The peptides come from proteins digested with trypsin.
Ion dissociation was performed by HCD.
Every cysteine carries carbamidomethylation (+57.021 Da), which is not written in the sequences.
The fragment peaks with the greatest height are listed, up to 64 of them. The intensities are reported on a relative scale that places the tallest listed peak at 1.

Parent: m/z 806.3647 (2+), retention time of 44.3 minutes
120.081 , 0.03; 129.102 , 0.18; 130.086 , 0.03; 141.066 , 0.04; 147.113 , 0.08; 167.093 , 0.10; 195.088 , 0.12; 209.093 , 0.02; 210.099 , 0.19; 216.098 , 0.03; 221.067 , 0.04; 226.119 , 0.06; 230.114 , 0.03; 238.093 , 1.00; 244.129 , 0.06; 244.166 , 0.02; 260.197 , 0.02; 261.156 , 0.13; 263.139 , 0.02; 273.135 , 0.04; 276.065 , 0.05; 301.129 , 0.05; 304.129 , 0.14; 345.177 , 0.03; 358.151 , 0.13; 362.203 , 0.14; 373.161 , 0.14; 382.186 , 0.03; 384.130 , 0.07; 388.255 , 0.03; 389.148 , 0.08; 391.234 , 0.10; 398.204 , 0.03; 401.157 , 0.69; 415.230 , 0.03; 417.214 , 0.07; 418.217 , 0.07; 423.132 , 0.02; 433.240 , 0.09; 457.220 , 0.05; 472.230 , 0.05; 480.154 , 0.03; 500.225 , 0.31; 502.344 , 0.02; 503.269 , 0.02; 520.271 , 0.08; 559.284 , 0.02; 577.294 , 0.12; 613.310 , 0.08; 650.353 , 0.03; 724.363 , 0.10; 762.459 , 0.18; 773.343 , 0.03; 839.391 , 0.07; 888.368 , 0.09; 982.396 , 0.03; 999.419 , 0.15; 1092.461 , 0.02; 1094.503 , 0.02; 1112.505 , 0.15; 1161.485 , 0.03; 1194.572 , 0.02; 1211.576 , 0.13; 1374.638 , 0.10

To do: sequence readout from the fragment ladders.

The neutral mass of the precursor (m/z 806.3647, 2+) is 1610.715 Da.

Reading the y ions from the C-terminus, with water plus a proton (19.018) as the start:
y1 147.113: +128.095 = K
y2 261.156: +114.043 = N
y3 362.203: +101.047 = T
y4 433.240: +71.037 = A
y5 520.271: +87.031 = S
y6 577.294: +57.023 = G
y7 724.363: +147.069 = F
y8 839.391: +115.028 = D
y9 999.419: +160.028 = C(+57.02)
y10 1112.505: +113.086 = L/I
y11 1211.576: +99.071 = V
y12 1374.638: +163.062 = Y
Interval from the last y ion to the full peptide (MH+): 237.08 = an unassigned stretch

For the b series, read from the N-terminus and start from a proton (1.007):
b ion 238.093: +237.086 = an unassigned stretch
b ion 401.157: +163.064 = Y
b ion 500.225: +99.068 = V
b ion 613.310: +113.085 = L/I
b ion 773.343: +160.033 = C(+57.02)
b ion 888.368: +115.025 = D
b ion 1092.461: +204.093 = possibly F + G (order not shown)

Combined: [237.086 Da]YVLCDFGSATNK. These steps give only the mass of each gap. Read L as L or I.

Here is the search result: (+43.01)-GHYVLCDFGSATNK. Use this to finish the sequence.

237.086: (+43.01)-GH, 237.086 by calculation
Its calculated mass is 1610.715 Da, and the precursor gives 1610.715.

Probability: 99%
Assigned peaks: 238.09 b2; 401.16 b3; 500.23 b4; 210.10 a2; 129.10 y1-H2O; 1112.51 y10; 999.42 y9; 373.16 a3; 362.20 y3; 1211.58 y11; 261.16 y2; 577.29 y6; 1374.64 y12; 724.36 y7; 433.24 y4; 888.37 b7; 520.27 y5; 389.15 LCD internal; 613.31 b5; 147.11 y1; 839.39 y8; 244.13 y2-NH3; 276.07 CD internal; 301.13 HY internal; 472.23 a4; 273.14 HY-CO internal; 120.08 immonium F; 1161.49 b10-H2O; 345.18 y3-NH3; 415.23 y4-H2O; 480.15 CDFG internal; 982.40 y9-NH3; 773.34 b6; 130.09 y1-NH3; 216.10 TN internal; 559.28 y6-H2O; 263.14 YV internal; 1094.50 y10-H2O; 423.13 CDF internal; 1092.46 b9